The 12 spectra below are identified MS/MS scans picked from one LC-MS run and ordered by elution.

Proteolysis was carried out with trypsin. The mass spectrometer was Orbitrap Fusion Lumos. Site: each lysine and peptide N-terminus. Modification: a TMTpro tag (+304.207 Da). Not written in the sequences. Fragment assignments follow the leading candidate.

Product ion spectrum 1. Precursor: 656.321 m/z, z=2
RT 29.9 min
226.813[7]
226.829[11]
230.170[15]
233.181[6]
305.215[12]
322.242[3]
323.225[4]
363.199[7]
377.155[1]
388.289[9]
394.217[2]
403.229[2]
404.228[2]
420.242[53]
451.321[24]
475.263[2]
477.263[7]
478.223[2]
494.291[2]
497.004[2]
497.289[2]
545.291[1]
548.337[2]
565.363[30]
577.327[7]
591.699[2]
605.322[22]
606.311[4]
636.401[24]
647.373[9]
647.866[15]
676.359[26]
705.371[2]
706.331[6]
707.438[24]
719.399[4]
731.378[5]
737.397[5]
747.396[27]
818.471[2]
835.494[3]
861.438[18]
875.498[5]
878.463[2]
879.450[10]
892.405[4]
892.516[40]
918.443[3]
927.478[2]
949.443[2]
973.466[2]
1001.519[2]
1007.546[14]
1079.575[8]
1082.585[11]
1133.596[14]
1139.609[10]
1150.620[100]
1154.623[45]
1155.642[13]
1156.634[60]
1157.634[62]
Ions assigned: 363.199 (y3), 478.223 (y4), 706.331 (y6), 892.405 (y8), 420.242 (b1), 606.311 (b3), 705.371 (b4), 949.443 (b6), 305.215 (intact tag)
Candidate peptides: {"DADVEDTSR": "90%"}
Modified residues: only the fixed ones
Bond coverage: 5 of 8

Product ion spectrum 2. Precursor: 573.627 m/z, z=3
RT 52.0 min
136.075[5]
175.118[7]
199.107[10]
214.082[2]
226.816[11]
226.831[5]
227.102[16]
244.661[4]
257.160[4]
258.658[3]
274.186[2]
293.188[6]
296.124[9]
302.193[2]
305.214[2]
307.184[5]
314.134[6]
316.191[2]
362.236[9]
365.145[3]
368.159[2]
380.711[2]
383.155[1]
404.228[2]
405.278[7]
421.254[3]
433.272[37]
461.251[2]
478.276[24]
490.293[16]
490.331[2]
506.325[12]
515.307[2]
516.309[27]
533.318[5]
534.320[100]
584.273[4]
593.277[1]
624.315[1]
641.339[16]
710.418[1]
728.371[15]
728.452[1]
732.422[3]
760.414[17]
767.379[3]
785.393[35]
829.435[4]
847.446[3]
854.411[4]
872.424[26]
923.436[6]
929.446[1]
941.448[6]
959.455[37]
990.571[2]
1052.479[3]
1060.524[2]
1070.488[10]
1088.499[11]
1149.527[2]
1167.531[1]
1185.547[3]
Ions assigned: 175.118 (y1), 274.186 (y2), 421.254 (y3), 478.276 (y4), 641.339 (y5), 728.371 (y6), 785.393 (y7), 872.424 (y8), 959.455 (y9), 1088.499 (y10), 1185.547 (y11), 593.277 (y11²⁺), 362.236 (b1), 433.272 (b2), 534.320 (b3), 760.414 (b5), 847.446 (b6), 257.160 (y2-NH3), 404.228 (y3-NH3), 461.251 (y4-NH3), 624.315 (y5-NH3), 767.379 (y7-H2O), 854.411 (y8-H2O), 941.448 (y9-H2O), 1070.488 (y10-H2O), 1167.531 (y11-H2O), 584.273 (y11-H2O²⁺), 516.309 (b3-H2O), 829.435 (b6-H2O), 1060.524 (b9-H2O), 405.278 (a2), 506.325 (a3), 732.422 (a5), 199.107 (TP internal), 227.102 (PE internal), 296.124 (PES-H2O internal), 314.134 (PES internal), 365.145 (GSYG internal), 368.159 (YGF internal), 136.075 (Imm-Y), 305.214 (intact tag)
Candidate peptides: {"GATPESSGSYGFVR": "99%"}
Modified residues: only the fixed ones
Bond coverage: 13 of 13

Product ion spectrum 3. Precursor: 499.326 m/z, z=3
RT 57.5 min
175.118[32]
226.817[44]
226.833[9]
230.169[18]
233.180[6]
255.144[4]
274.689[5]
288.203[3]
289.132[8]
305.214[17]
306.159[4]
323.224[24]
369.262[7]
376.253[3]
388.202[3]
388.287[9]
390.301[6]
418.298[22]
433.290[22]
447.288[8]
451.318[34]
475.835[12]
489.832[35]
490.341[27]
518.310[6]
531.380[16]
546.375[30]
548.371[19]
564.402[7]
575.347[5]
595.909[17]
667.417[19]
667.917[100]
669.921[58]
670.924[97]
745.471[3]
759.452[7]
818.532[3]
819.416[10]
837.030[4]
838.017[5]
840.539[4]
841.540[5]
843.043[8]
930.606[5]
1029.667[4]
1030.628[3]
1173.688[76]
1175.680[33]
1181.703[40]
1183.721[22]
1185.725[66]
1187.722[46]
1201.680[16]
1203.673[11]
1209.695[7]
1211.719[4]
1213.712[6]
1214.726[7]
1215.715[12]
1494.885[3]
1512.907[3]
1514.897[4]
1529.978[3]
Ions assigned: 175.118 (y1), 306.159 (y2), 518.310 (y4), 759.452 (y6), 369.262 (b1²⁺), 433.290 (b2²⁺), 489.832 (b3²⁺), 546.375 (b4²⁺), 595.909 (b5²⁺), 289.132 (y2-NH3), 388.202 (y3-NH3), 305.214 (intact tag)
Candidate peptides: {"KQLIVMR": "90%"}
Modified residues: only the fixed ones
Bond coverage: 6 of 6

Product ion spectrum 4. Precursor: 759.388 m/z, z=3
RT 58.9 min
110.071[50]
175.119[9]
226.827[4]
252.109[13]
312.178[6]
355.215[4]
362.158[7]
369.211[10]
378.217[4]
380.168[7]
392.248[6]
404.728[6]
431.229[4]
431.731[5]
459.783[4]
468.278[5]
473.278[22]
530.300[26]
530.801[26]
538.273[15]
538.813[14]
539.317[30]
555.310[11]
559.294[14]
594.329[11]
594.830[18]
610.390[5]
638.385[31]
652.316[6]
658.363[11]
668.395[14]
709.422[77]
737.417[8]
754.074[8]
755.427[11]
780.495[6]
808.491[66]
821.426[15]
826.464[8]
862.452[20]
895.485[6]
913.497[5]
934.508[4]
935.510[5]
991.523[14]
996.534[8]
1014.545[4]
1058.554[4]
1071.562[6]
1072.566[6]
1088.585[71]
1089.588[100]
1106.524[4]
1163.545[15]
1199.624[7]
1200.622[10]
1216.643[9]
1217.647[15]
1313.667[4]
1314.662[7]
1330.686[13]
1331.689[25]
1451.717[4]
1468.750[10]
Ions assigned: 175.119 (y1), 312.178 (y2), 538.273 (y4), 652.316 (y5), 862.452 (y7), 431.731 (y7²⁺), 1106.524 (y9), 1163.545 (y10), 468.278 (b1), 555.310 (b2), 668.395 (b3), 755.427 (b4), 826.464 (b5), 913.497 (b6), 1014.545 (b7), 737.417 (b4-H2O), 895.485 (b6-H2O), 996.534 (b7-H2O), 110.071 (Imm-H)
Candidate peptides: {"YSISASTVGDEPLNPEHR": "99%"}
Modified residues: only the fixed ones
Bond coverage: 14 of 17
Further peaks fit a co-eluting peptide: SFVAVHNQPGLYVGQQAR, 3+, precursor 759.08. Ions: 539.317 (b2), 559.294 (y5), 638.385 (b3), 658.363 (y6), 709.422 (b4), 808.491 (b5), 821.426 (y7), 934.508 (y8), 1088.585 (y10), 1216.643 (y11), 1330.686 (y12)

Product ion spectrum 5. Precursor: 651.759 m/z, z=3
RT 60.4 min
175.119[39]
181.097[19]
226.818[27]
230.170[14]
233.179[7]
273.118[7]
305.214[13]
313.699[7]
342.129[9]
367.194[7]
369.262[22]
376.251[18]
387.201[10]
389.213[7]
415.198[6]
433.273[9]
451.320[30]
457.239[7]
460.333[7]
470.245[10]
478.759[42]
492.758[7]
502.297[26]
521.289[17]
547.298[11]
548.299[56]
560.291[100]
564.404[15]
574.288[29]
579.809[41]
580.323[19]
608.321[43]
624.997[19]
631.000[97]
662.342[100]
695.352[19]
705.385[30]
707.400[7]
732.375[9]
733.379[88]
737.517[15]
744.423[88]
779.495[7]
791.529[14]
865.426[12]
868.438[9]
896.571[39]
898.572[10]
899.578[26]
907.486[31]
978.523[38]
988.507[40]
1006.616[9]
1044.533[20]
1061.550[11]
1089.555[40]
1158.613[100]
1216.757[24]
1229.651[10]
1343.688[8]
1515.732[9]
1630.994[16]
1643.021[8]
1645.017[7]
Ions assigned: 451.320 (y1), 564.404 (y2), 791.529 (y5), 1006.616 (y7), 1216.757 (y9), 737.517 (b1), 369.262 (b1²⁺), 305.214 (intact tag)
Candidate peptides: {"KPISQGGLLK": "90%"}
Modified residues: only the fixed ones
Bond coverage: 5 of 9

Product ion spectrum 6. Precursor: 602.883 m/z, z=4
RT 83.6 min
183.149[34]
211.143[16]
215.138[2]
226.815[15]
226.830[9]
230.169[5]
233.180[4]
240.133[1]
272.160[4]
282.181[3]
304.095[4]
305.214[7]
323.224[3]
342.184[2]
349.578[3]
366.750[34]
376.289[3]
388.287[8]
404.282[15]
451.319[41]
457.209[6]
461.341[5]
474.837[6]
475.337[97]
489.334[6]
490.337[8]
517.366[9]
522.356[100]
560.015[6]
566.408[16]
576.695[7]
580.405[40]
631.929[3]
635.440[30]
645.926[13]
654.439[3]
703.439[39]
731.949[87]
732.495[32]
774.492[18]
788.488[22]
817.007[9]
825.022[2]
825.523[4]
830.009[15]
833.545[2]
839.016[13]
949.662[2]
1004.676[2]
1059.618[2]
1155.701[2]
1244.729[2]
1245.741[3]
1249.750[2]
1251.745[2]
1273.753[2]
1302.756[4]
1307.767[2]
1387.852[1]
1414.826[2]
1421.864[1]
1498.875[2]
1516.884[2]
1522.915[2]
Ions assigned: 451.319 (y1), 522.356 (y2), 635.440 (y3), 732.495 (y4), 366.750 (y4²⁺), 833.545 (y5), 404.282 (b1), 517.366 (b2), 949.662 (b3), 475.337 (b3²⁺), 580.405 (b5²⁺), 645.926 (b6²⁺), 703.439 (b7²⁺), 731.949 (b8²⁺), 788.488 (b9²⁺), 839.016 (b10²⁺), 1387.852 (b7-H2O), 830.009 (b10-H2O²⁺), 376.289 (a1), 183.149 (PI-CO internal), 211.143 (PI internal), 215.138 (LT internal), 272.160 (GLT internal), 282.181 (PIA internal), 304.095 (MDG internal), 342.184 (PIM internal), 457.209 (PIMD internal), 305.214 (intact tag)
Candidate peptides: {"VIKPIMDGLTPIAK": "99%"}
Modified residues: only the fixed ones
Bond coverage: 12 of 13

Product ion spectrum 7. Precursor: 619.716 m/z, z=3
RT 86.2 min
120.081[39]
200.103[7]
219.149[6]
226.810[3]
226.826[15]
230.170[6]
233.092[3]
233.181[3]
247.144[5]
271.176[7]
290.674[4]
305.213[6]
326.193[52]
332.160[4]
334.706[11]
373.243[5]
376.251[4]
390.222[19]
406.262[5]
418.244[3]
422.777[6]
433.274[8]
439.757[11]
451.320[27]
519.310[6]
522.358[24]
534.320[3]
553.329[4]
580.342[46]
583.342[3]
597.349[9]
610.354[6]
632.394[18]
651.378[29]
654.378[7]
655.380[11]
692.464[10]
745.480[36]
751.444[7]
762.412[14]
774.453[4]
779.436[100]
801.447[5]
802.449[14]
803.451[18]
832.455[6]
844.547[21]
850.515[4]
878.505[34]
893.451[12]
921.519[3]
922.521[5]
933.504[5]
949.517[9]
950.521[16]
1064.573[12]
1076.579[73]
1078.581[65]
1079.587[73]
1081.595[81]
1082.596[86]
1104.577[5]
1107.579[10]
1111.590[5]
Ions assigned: 451.320 (y1), 522.358 (y2), 692.464 (y4), 519.310 (b2), 632.394 (b3), 745.480 (b4), 844.547 (b5), 305.213 (intact tag)
Candidate peptides: {"VDLLVYSAGIAK": "90%"}
Modified residues: only the fixed ones
Bond coverage: 7 of 11

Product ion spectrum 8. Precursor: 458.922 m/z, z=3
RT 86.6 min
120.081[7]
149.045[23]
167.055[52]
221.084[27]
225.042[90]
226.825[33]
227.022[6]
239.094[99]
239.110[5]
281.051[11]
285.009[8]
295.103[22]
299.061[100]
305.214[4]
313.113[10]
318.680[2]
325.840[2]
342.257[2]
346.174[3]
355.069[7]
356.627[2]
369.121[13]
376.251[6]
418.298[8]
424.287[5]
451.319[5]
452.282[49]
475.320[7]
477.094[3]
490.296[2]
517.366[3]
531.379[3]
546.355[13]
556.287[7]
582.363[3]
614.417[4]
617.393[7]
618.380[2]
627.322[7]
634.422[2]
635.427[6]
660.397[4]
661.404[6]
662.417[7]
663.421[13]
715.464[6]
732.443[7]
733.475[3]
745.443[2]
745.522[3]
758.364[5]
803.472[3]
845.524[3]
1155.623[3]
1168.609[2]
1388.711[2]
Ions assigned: 556.287 (y4), 627.322 (y5), 758.364 (y6), 376.251 (b1), 475.320 (b2), 546.355 (b3), 617.393 (b4), 120.081 (Imm-F), 305.214 (intact tag)
Candidate peptides: {"AVAAMASFFR": "90%"}
Modified residues: only the fixed ones
Bond coverage: 6 of 9

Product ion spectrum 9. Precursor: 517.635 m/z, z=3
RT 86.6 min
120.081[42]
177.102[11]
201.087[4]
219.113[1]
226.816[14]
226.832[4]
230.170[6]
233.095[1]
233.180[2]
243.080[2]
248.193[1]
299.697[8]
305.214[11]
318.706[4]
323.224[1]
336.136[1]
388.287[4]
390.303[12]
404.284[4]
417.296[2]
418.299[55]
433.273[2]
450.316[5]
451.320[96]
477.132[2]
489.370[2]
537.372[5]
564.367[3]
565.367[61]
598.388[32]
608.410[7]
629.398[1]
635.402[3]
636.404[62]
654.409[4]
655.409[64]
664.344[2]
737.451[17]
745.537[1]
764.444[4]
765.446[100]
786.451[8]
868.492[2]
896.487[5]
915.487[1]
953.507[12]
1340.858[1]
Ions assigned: 451.320 (y1), 598.388 (y2), 299.697 (y2²⁺), 655.409 (y3), 786.451 (y4), 915.487 (y5), 418.299 (b1), 565.367 (b2), 636.404 (b3), 765.446 (b4), 896.487 (b5), 953.507 (b6), 390.303 (a1), 537.372 (a2), 608.410 (a3), 737.451 (a4), 868.492 (a5), 201.087 (AE internal), 219.113 (FA internal), 336.136 (MGF internal), 120.081 (Imm-F), 305.214 (intact tag)
Candidate peptides: {"LFAEMGFK": "99%"}
Modified residues: only the fixed ones
Bond coverage: 7 of 7

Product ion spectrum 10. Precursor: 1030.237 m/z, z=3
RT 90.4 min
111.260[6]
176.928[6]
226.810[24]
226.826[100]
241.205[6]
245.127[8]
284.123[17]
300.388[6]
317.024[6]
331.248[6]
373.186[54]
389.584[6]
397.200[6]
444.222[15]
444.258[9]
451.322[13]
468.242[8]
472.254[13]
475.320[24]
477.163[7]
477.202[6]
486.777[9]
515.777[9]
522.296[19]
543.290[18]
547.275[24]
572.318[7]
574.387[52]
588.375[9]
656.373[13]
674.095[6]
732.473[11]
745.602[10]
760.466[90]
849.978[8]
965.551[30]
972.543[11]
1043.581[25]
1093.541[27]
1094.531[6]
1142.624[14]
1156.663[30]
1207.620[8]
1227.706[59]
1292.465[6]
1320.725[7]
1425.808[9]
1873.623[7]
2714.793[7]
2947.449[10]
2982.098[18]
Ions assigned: 451.322 (y1), 588.375 (y2), 1093.541 (y6), 547.275 (y6²⁺), 475.320 (b2), 574.387 (b3), 760.466 (b4), 972.543 (b6), 1043.581 (b7), 1156.663 (b8), 1227.706 (b9), 1142.624 (y7-CH4SO), 1425.808 (y10-CH4SO), 732.473 (a4), 245.127 (PF internal), 284.123 (PDA internal), 373.186 (PFQ internal), 444.222 (APFQ internal), 468.242 (PDAIA internal), 472.254 (PFQV internal), 543.290 (PFQVA internal), 656.373 (PFQVAI internal)
Candidate peptides: {"GIVWPDAIAPFQVAILPM[Oxidation]NM[Oxidation]HK": "90%"}
Modified residues: oxidation on M18 and oxidation on M20
Bond coverage: 10 of 21

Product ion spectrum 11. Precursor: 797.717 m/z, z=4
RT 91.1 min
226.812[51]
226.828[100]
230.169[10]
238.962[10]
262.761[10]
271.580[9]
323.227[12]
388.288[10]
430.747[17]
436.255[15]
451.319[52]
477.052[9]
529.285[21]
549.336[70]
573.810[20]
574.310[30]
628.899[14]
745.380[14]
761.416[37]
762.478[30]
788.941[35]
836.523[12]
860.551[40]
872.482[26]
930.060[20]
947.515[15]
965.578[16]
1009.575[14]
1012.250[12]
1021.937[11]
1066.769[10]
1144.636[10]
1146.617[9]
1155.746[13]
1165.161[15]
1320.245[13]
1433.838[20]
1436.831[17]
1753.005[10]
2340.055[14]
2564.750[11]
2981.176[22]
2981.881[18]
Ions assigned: 451.319 (y1), 860.551 (y5), 836.523 (y9²⁺), 1320.245 (y18²⁺), 436.255 (b1), 549.336 (b2), 761.416 (b4), 947.515 (b6), 1146.617 (b8)
Candidate peptides: {"MIPDVSQALAWLEKHPQALK": "90%"}
Modified residues: only the fixed ones
Bond coverage: 8 of 19

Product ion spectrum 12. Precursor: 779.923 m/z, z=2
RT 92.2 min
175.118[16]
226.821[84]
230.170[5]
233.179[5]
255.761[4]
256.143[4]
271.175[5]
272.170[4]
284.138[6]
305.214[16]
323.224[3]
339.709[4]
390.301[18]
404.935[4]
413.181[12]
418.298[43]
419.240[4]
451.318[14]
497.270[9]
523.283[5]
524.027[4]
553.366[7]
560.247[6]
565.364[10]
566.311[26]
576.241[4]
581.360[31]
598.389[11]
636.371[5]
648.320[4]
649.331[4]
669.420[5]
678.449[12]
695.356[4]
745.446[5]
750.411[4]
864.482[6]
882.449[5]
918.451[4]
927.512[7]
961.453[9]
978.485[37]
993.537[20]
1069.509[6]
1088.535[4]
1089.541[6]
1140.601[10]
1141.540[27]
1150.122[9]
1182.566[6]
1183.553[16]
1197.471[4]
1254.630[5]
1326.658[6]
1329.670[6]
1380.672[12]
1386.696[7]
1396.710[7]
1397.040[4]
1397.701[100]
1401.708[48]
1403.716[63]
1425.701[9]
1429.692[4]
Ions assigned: 175.118 (y1), 419.240 (y3), 566.311 (y4), 695.356 (y5), 978.485 (y7), 1141.540 (y8), 418.298 (b1), 581.360 (b2), 864.482 (b4), 993.537 (b5), 1140.601 (b6), 271.175 (y2-NH3), 961.453 (y7-NH3), 390.301 (a1), 553.366 (a2), 413.181 (PWE internal), 560.247 (PWEF internal), 576.241 (YPWE internal), 305.214 (intact tag)
Candidate peptides: {"LYPWEFMLR": "99%"}
Modified residues: only the fixed ones
Bond coverage: 6 of 8